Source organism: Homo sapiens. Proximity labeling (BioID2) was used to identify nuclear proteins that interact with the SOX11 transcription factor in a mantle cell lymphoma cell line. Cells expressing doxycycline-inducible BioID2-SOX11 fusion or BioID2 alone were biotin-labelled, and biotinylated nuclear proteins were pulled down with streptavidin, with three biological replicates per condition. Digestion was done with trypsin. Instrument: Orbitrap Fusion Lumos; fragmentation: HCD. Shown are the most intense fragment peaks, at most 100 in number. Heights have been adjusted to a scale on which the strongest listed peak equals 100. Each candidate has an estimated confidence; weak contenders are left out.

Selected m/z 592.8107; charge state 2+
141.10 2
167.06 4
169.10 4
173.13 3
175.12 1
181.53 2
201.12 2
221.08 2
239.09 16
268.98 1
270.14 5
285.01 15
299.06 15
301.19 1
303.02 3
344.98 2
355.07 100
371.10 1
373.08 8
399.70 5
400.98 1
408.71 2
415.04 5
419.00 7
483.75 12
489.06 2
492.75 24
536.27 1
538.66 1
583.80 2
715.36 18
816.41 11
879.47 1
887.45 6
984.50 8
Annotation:
- a2, 173.13
- b2, 201.12
- PAT internal, 270.14
- y3, 301.19
- y8-H2O 2+, 399.70
- y8 2+, 408.71
- y10-H2O 2+, 483.75
- y10 2+, 492.75
- y11 2+, 536.27
- precursor-H2O 2+, 583.80
- y7, 715.36
- y8, 816.41
- y9, 887.45
- y10, 984.50
Best hit: LSPATPTSEGPK
Probability: 99%
Molecular formula: C51H85N13O19
Mass error: -1.4 ppm
Explained intensity: 34%
Bonds covered: 6 of 11
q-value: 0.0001
Source protein: Zinc finger protein 687 (ZNF687, Q8N1G0)
Organism: Homo sapiens
Observed mass: 1183.607 Da